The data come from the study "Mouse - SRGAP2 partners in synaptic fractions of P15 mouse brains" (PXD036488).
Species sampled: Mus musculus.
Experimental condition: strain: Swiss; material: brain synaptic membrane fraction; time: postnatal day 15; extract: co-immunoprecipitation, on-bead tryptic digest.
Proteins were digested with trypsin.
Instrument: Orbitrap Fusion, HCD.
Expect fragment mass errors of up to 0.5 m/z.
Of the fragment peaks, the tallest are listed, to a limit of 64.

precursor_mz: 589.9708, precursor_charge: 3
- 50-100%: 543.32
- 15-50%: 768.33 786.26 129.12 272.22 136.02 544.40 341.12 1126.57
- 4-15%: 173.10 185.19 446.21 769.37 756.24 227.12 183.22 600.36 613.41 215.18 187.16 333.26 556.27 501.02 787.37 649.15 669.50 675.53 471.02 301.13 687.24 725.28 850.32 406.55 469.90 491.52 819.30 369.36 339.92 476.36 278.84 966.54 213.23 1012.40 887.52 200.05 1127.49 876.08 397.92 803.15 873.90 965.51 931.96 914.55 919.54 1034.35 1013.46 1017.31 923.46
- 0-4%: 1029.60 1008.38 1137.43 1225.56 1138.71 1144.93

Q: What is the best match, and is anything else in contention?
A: AEYHVSVPENVPLGTR
Probability correct: 0.99

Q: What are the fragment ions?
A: 136.02 -> imm Y | 173.10 -> a2+ | 272.22 -> y5++ | 301.13 -> b5++ | 333.26 -> y3+ | 446.21 -> y4+ | 501.02 -> b4+ | 543.32 -> y5+ | 544.40 -> y5+ M+1 | 600.36 -> b5+ | 613.41 -> b11++ | 687.24 -> b6+ | 756.24 -> y7+ | 768.33 -> b7-H2O+ | 769.37 -> b7-H2O+ M+1 | 786.26 -> b7+ | 787.37 -> b7+ M+1 | 965.51 -> y9-NH3+ | 1012.40 -> b9+ | 1013.46 -> b9+ M+1 | 1126.57 -> b10+ | 1127.49 -> b10+ M+1 | 1225.56 -> b11+

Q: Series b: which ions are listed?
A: b4, b5, b6, b7, b9, b10 and b11.

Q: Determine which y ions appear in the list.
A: y3, y4, y5 and y7.